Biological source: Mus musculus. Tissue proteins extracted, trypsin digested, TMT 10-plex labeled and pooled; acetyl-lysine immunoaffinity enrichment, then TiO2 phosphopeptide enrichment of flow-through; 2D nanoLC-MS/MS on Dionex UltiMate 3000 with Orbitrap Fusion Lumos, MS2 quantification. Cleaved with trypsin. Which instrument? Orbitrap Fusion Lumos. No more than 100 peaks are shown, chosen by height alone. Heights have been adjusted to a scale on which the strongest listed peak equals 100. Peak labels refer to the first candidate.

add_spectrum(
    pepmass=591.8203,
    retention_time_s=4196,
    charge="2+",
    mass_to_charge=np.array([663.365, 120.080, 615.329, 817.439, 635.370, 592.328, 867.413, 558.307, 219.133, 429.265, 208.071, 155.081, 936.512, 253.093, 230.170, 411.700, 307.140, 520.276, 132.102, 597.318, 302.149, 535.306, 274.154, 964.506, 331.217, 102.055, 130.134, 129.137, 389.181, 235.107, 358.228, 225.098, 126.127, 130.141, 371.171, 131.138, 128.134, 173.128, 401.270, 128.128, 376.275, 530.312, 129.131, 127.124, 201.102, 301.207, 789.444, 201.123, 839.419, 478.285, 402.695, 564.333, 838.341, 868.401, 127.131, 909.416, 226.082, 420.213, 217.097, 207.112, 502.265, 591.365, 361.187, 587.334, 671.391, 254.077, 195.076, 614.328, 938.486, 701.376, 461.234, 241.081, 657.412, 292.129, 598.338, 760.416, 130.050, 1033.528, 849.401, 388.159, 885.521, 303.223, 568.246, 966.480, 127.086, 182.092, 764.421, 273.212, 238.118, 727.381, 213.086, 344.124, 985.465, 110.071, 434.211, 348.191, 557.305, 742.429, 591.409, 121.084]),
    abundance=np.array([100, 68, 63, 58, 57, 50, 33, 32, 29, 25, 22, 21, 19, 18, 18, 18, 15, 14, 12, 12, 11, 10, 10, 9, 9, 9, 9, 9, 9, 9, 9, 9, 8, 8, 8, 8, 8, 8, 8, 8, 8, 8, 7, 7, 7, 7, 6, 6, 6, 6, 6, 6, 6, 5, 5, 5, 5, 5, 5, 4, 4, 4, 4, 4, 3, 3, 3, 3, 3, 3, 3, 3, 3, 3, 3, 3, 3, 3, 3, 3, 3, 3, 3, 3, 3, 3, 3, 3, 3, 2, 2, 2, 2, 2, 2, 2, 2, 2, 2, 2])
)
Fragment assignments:
ion	m/z
y1 +L	132.102
y2 +S	219.133
y5 +PGF	520.276
b1 +[TMT6plex]-T	331.217
b2 +F	478.285
b3 +G	535.306
b5 +GA	663.365
b6 +P	760.416
b7 +G	817.439
b8 +F	964.506
y2-H2O	201.123
y3-H2O	348.191
y5-H2O	502.265
b9-H2O	1033.528
a1	303.223
a5	635.370
a7	789.444
a8	936.512
int GFS	292.129
int PGF	302.149
int PGFS	389.181
immonium F	120.080
whole tag	230.170
reporter ion	126.127
reporter ion	127.124
reporter ion	127.131
reporter ion	128.128
reporter ion	128.134
reporter ion	129.131
reporter ion	129.137
reporter ion	130.134
reporter ion	130.141
reporter ion	131.138
immonium F iso1	121.084
Rank 1: [TMT6plex]-TFGGAPGFSL
Confidence in the match: 0.99
Modifications: a TMT 6/10/11-plex tag on the N-terminus | Matched intensity: 50% | Cleavages seen: 8 of 9 | Species: Mus musculus | Cleavage: one end was not made by the enzyme